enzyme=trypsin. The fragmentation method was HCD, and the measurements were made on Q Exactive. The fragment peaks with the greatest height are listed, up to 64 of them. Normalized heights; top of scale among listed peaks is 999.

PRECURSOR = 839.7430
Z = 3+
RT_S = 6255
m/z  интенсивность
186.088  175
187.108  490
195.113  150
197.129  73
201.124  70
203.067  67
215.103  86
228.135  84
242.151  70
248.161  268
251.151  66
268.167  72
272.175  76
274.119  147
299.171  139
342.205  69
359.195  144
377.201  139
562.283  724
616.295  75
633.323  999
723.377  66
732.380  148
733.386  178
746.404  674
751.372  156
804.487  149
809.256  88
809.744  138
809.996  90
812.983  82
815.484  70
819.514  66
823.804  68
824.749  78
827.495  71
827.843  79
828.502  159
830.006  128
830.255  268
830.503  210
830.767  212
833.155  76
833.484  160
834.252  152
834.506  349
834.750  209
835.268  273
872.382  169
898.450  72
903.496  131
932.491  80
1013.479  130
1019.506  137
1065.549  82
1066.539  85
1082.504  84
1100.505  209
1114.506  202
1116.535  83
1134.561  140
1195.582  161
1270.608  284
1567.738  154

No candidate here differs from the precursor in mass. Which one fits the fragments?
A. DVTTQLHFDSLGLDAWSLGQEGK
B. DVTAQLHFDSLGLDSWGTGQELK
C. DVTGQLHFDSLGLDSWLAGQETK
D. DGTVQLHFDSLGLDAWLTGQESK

Answer: C
Matching the b and y ions to the spectrum gives 1 for A, 3 for B, 14 for C and 7 for D.

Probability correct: 0.90
Fragment annotation: int(GQ) (186.09), a(2) (187.11), int(VT) (201.12), int(DS) (203.07), b(2) (215.10), int(QL) (242.15), y(2) (248.16), int(LH) (251.15), int(SW) (274.12), int(GQL) (299.17), y(3)-H2O (359.20), y(3) (377.20), y(5) (562.28), y(6)-NH3 (616.30), y(6) (633.32), a(7) (723.38), y(7) (746.40), b(7) (751.37), b(8) (898.45), y(8) (932.49), b(9) (1013.48), y(9) (1019.51), b(10)-H2O (1082.50), b(10) (1100.51), y(10)-H2O (1116.54), y(10) (1134.56), b(11)-H2O (1195.58), b(12) (1270.61), b(15)-H2O (1567.74)